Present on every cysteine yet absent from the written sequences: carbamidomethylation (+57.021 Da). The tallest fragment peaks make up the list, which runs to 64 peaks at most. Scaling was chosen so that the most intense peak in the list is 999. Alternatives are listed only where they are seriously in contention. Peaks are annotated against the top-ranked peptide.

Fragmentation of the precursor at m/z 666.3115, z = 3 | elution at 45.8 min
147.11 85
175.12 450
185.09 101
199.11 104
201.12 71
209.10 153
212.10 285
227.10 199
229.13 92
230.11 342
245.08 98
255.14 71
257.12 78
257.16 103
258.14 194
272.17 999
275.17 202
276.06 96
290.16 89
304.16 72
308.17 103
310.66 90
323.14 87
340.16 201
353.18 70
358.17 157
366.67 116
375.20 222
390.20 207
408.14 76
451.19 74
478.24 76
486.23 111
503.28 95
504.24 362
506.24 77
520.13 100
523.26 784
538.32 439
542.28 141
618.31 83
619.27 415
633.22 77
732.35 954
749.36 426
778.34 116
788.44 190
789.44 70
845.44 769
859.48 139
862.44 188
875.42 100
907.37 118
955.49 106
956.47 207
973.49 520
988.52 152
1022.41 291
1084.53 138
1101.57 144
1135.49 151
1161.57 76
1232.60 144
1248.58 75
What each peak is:
147.11  y1
209.10  b2
257.16  y2-H2O
258.14  y2-NH3
275.17  y2
290.16  b3-H2O
308.17  b3
310.66  b6^2
366.67  b7-NH3^2
390.20  y3
503.28  y4
520.13  internal DECD
523.26  b5
618.31  y5
749.36  b7
778.34  y6
862.44  b8
1022.41  y8
1135.49  y9
1248.58  y10
Peptide call: HAVTNPELLDECDIDQK
Match confidence: very high, 99%
Elemental formula: C83H133N23O32S; Calculated monoisotopic mass: 1995.9208 Da; Mass error: -4.1 ppm; Intensity explained: 28%; Backbone bonds with an ion: 13 of 16; Protein: Eukaryotic translation initiation factor 2 subunit 1 (DPMN_091790, A0A9D4R116); Organism: Dreissena polymorpha; Residues the ladder does not order: H1-A2, T4-N5, D10-E11

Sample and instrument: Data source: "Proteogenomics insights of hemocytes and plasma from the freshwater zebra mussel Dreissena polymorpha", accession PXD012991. Sample species: Dreissena polymorpha. The protease here was trypsin. The instrument in this experiment was Q Exactive.